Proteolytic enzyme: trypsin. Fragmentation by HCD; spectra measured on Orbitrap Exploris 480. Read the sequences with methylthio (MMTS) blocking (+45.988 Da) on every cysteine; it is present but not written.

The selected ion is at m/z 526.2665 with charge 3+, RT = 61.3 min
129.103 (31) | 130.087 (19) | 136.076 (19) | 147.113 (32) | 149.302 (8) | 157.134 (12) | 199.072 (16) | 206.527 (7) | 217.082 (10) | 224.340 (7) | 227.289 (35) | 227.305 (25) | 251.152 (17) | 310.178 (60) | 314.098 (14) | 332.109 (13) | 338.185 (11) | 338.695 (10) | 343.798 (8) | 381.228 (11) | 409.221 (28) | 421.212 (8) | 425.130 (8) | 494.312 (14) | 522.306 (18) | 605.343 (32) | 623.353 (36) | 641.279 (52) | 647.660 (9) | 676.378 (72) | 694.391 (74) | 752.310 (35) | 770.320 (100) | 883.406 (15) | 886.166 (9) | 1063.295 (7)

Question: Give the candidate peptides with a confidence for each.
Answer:
- ASLHLTAIEDSEYK, probability 0.99

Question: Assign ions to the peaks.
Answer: y1 = 147.113 | y2 = 310.178 | y5 = 641.279 | y6 = 770.320 | y7 = 883.406 | b4 = 409.221 | b5 = 522.306 | b6 = 623.353 | b7 = 694.391 | y1-H2O = 129.103 | y1-NH3 = 130.087 | y3-H2O = 421.212 | y6-H2O = 752.310 | b6-H2O = 605.343 | b7-H2O = 676.378 | b7-H2O(2+) = 338.695 | a4 = 381.228 | a5 = 494.312 | int SE-H2O = 199.072 | int SE = 217.082 | int LH = 251.152 | int EDS-H2O = 314.098 | int EDS = 332.109 | int SLH = 338.185 | Y immonium = 136.076

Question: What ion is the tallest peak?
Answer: Ion y6 is the peak at m/z 770.320: the last 6 residues (EDSEYK), charge 1+.

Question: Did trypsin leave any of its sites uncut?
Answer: No site was missed.

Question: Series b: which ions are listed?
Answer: b4, b5, b6 and b7.

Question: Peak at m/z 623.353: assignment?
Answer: m/z 623.353 is b6: the first 6 residues (ASLHLT), charge 1+.